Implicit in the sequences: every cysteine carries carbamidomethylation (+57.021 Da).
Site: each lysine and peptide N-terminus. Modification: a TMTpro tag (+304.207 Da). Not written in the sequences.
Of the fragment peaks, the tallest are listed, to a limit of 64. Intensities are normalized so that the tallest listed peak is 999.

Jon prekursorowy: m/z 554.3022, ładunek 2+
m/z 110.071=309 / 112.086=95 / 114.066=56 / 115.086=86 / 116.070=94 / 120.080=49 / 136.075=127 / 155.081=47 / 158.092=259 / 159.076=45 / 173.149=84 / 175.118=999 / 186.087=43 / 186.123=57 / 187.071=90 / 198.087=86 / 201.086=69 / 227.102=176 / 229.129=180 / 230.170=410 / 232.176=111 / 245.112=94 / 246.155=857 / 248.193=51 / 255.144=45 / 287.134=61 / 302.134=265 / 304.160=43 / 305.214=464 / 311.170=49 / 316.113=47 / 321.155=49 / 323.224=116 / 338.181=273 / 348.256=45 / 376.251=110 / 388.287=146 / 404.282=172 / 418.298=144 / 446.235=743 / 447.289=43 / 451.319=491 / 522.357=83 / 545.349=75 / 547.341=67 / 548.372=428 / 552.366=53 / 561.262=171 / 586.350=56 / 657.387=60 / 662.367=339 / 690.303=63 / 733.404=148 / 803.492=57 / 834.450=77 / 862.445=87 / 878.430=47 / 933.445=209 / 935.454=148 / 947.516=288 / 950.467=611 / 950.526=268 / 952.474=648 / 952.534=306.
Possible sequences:
1) LEDAEAR, highly likely
Theoretical neutral mass: 1106.5892 Da; Explained intensity: 39%; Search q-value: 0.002; Protein match: Pentraxin-related protein PTX3 (Ptx3, P48759); Location: 134-140; Protein's organism: Mus musculus
Ions assigned: 112.09 (imm. R-17) | 158.09 (y1-17) | 175.12 (y1) | 229.13 (y2-17) | 246.16 (y2) | 305.21 (tag ion) | 316.11 (int EDA) | 418.30 (b1) | 446.24 (y4) | 547.34 (b2) | 561.26 (y5) | 662.37 (b3) | 690.30 (y6) | 733.40 (b4) | 834.45 (a5) | 862.45 (b5)

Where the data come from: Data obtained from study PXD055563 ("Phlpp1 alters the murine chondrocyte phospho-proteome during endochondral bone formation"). Species of origin: Mus musculus. Experimental condition: material: chondrocytes; extract: total protein (unenriched); fraction: 11. For digestion, trypsin was used. Measurements were performed with Orbitrap Fusion Lumos as the instrument.